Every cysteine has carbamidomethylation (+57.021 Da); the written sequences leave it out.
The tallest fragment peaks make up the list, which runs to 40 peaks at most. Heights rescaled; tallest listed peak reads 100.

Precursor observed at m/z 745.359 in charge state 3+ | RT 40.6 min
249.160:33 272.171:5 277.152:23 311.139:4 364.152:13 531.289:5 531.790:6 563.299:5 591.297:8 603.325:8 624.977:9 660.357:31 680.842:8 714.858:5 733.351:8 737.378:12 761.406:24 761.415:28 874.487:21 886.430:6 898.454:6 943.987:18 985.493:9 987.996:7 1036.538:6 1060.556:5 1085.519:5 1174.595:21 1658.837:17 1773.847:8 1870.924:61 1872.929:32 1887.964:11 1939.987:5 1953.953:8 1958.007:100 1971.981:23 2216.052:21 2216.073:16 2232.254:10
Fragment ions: b3 (364.152) | y14 (1658.837) | y15 (1773.847) | y16 (1870.924) | y17-H2O (1953.953) | y17 (1971.981)
Assignment: FDTPDCSTRPWIDGLNALR
Estimated probability: 0.60
Further peaks fit a co-eluting peptide: YIAGWKPGTAEWITGDVELK [z=3] - b5 (591.297) | y6 (660.357) | y7 (761.406) | y8 (874.487) | b11 (1174.595) | y18 (1958.007)

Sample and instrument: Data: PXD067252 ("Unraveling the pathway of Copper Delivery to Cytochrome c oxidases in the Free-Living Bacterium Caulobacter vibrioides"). Sample: Caulobacter vibrioides NA1000. Sample details: strain: NA1000; material: whole cells. Proteins were cut into peptides with trypsin. Note that the instrument was timsTOF Pro.